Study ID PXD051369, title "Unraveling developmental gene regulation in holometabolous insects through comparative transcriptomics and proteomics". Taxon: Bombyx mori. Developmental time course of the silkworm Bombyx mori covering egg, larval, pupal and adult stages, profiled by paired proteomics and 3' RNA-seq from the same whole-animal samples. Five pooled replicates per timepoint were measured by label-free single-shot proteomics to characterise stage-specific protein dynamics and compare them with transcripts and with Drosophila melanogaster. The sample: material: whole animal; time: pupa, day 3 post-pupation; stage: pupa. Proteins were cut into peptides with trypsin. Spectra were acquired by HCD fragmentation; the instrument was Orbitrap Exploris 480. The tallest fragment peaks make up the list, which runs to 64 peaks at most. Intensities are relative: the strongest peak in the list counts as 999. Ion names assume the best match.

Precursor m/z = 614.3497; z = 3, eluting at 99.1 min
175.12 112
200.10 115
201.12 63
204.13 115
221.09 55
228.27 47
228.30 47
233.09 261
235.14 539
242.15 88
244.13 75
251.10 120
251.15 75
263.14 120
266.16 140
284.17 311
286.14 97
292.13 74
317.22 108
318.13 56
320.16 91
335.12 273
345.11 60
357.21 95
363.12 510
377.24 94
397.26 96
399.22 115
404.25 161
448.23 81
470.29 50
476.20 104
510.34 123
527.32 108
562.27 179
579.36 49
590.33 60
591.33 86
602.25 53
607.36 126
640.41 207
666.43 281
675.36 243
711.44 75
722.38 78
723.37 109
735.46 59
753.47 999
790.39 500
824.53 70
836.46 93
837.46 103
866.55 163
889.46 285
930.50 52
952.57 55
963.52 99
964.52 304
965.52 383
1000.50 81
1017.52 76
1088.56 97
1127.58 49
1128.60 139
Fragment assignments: 175.12: y1 +R | 448.23: y3 +LC(cam) | 562.27: y4 +N | 675.36: y5 +L | 790.39: y6 +D | 889.46: y7 +V | 1017.52: y8 +Q | 1088.56: y9 +A | 357.21: b3 +IKD | 527.32: b5 +GL | 640.41: b6 +L | 824.53: b8 +IA | 318.13: y2-NH3 | 1000.50: y8-NH3 | 404.25: b8-NH3^2 | 286.14: int. DGL
Call: IKDGLLIAQVDLNLC(cam)R (confident, 99%)
Modified residues: carbamidomethylation on C15
Molecular formula: C80H141N23O24S
Calculated mass: 1840.0241 Da
Matched intensity: 25%
Taxon: Bombyx mori
Observed mass: 1840.027 Da
Order not shown by the fragments: I1-D3, G4-L5, L14-C15